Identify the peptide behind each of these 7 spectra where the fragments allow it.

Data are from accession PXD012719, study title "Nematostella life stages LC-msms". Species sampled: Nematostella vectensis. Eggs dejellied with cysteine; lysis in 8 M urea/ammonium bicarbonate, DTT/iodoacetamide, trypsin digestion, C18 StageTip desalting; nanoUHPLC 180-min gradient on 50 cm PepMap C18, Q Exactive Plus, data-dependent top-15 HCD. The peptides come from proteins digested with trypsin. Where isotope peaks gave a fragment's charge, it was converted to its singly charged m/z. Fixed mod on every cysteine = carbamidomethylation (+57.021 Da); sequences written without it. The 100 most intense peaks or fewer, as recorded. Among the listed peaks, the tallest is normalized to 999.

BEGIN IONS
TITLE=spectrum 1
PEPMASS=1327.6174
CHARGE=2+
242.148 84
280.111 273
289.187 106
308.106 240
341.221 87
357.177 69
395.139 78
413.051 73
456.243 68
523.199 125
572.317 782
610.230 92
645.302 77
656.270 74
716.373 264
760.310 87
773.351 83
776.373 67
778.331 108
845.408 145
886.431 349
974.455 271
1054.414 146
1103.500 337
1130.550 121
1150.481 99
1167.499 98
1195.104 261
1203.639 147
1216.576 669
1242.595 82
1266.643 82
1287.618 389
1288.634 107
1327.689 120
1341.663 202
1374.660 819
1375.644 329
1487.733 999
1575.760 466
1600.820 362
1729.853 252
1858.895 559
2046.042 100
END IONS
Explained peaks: 1487.73: y(14), 1374.66: y(13), 572.32: y(5), 1216.58: y(11), 1858.90: y(17), 1287.62: y(12), 1600.82: y(15), 1103.50: y(10), 280.11: a(2), 974.46: y(9), 716.37: y(7), 1729.85: y(16), 308.11: b(2), 1054.41: b(9), 845.41: y(8), 523.20: b(4), 1130.55: y(21)^2, 289.19: y(3), 1150.48: b(10)-NH3, 1167.50: b(10), 610.23: b(5), 395.14: b(3)
Call: CFSQSSVEEIISALEEEGSPWAAK, confident, 99%

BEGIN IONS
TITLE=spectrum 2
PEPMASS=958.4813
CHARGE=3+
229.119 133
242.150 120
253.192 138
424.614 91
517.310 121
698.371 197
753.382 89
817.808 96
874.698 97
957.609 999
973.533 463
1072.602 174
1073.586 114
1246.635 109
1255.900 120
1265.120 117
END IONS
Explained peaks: 973.53: y(8), 698.37: b(6), 1072.60: y(9), 229.12: b(2), 517.31: y(4), 242.15: int. QL
Call: DILDQLTESPGEFENLVEDLVLAWK, possible, 60%

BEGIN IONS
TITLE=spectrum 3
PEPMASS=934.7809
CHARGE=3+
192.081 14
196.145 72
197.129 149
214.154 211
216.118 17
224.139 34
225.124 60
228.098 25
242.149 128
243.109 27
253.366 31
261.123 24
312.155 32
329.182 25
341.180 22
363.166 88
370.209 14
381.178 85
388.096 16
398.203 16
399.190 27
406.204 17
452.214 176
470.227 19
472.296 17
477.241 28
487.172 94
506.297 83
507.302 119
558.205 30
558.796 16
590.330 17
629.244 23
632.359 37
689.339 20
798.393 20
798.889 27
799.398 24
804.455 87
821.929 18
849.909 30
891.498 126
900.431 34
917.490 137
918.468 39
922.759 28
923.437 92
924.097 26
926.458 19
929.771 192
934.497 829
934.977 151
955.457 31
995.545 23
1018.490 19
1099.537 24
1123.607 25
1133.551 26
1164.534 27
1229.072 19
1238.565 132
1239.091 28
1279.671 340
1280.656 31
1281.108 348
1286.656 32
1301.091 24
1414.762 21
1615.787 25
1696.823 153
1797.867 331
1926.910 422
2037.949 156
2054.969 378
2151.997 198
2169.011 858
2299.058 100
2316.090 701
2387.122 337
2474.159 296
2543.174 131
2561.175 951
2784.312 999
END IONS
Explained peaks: 2561.18: y(24), 2169.01: y(20), 2316.09: y(21), 1926.91: y(18), 2054.97: y(19), 1281.11: y(24)^2, 1279.67: y(12), 2387.12: y(22), 1797.87: y(17), 2474.16: y(23), 214.15: a(2), 2152.00: y(20)-NH3, 2037.95: y(19)-NH3, 1696.82: y(16), 2543.17: y(24)-H2O, 242.15: b(2), 2299.06: y(21)-NH3, 804.46: y(8), 225.12: b(2)-NH3, 224.14: b(2)-H2O, 312.16: b(3)-NH3, 955.46: y(18)-NH3^2, 477.24: y(5), 243.11: int. NQ, 798.89: y(15)^2 isotope, 399.19: b(4)-NH3, 329.18: b(3), 798.39: y(15)^2, 689.34: y(13)-NH3^2, 1229.07: y(23)-NH3^2, 470.23: b(5)-NH3, 590.33: y(6), 406.20: y(4), 398.20: b(4)-H2O
Call: QLSSAFNQETTSNDFGRDTLLAGSSR, confident, 99%

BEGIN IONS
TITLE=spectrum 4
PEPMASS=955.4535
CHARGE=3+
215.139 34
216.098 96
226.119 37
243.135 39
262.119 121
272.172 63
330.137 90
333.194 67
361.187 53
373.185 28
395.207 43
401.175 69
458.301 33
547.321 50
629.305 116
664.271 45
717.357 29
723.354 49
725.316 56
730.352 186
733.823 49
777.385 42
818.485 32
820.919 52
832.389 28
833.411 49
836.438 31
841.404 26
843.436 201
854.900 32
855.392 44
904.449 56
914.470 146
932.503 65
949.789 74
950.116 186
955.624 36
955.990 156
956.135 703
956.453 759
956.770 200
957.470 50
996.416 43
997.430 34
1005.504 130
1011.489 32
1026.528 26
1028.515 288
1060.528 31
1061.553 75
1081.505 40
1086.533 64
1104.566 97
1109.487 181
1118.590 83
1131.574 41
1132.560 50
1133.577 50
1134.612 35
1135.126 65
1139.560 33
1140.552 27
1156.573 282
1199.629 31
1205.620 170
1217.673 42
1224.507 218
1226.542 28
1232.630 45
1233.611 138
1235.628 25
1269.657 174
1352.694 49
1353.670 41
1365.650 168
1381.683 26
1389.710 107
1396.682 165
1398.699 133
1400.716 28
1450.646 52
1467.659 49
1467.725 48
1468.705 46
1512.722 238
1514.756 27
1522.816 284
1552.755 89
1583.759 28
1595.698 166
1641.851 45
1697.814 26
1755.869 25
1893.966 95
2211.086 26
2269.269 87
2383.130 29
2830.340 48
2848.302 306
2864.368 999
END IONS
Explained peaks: 1028.52: y(9), 1156.57: y(10), 1512.72: y(13), 1224.51: b(11), 843.44: y(7), 730.35: y(6), 950.12: precursor-NH3^3 isotope, 1109.49: b(10), 1269.66: y(11), 1595.70: b(14), 914.47: y(8), 1398.70: y(12), 1005.50: y(18)-NH3^2, 629.31: y(5), 949.79: precursor-NH3^3, 725.32: b(13)-NH3^2, 820.92: y(14)^2, 733.82: b(13)^2, 664.27: b(5), 395.21: y(3), 996.42: b(9), 1139.56: y(10)-NH3, 1011.49: y(9)-NH3, 854.90: b(15)^2, 1381.68: y(12)-NH3, 1755.87: y(15)
Call: NYDRDSSGTIDKNELQNALTSFGYR, confident, 99%

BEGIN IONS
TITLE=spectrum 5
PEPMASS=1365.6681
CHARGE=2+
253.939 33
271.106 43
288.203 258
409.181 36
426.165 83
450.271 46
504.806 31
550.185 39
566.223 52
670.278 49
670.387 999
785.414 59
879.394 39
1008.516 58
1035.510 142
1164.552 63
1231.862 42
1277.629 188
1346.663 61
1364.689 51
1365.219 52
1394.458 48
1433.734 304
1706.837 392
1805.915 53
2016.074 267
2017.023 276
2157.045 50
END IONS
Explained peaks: 670.39: y(6), 1706.84: y(15), 1433.73: y(13), 288.20: y(2), 1277.63: y(11), 1035.51: y(9), 426.17: b(3), 1164.55: y(10), 785.41: y(7), 1008.52: y(18)^2, 1805.92: y(16)
Call: FYDMSAPLVCLGVLESYDPGLDLR, probable, 90%

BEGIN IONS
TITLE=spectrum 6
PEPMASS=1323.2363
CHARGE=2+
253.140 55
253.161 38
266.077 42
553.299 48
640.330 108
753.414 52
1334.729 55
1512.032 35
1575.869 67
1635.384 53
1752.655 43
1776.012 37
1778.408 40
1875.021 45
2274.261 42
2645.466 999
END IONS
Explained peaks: 2645.47: precursor, 640.33: b(7)-H2O, 1575.87: y(14), 1334.73: y(12), 753.41: b(8)-H2O, 553.30: b(6)-H2O, 1875.02: y(17), 1776.01: y(16)
Call: (+42.01)-SGVITASIVTVQITSNITSLVSEKR, possible, 60%

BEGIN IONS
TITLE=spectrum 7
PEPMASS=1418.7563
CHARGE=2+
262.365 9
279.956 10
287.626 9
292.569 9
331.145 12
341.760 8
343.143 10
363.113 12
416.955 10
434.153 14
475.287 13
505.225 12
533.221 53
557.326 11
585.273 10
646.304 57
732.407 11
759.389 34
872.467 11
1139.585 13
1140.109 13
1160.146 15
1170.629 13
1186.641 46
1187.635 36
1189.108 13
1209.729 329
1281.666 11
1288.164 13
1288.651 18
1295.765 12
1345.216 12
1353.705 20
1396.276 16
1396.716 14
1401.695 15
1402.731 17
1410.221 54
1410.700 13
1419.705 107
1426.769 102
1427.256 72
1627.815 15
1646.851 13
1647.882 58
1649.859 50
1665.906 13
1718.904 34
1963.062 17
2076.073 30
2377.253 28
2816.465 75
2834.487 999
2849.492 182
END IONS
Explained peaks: 646.30: b(6), 533.22: b(5), 1186.64: b(11), 1187.64: b(11) isotope, 759.39: b(7), 434.15: b(4), 363.11: b(3), 505.23: a(5), 872.47: b(8)
Call: MACAVLLLDKAPTFHHMQVLVNTVK, probable, 90%